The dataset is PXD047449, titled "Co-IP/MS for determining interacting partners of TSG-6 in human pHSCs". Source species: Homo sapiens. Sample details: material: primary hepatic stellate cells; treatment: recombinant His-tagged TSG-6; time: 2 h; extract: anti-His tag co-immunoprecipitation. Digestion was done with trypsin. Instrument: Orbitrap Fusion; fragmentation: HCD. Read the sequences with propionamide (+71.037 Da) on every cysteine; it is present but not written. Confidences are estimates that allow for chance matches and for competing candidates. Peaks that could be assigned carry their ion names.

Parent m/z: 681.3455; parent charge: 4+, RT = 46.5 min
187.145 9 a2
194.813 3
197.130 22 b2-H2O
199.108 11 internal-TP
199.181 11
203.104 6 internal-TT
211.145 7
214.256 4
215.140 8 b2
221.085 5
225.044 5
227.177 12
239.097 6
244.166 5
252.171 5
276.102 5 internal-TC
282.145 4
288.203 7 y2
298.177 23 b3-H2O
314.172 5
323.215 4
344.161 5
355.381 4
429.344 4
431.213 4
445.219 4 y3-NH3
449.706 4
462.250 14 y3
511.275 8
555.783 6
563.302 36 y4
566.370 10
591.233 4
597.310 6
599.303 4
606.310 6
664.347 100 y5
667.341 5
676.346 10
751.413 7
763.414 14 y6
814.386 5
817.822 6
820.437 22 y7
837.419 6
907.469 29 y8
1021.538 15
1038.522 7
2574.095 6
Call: LTTPTYGDLNHLVSATMSGVTTCLR - 90%
PTMs: only the fixed ones
Elemental formula: C116H192N32O39S2
Error: +2.3 ppm
Share of listed intensity explained: 60%
Bonds covered: 8 of 24
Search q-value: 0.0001
Neutral mass: 2721.353 Da
Stretches of unproven order: L1-T2, T3-M17, L24-R25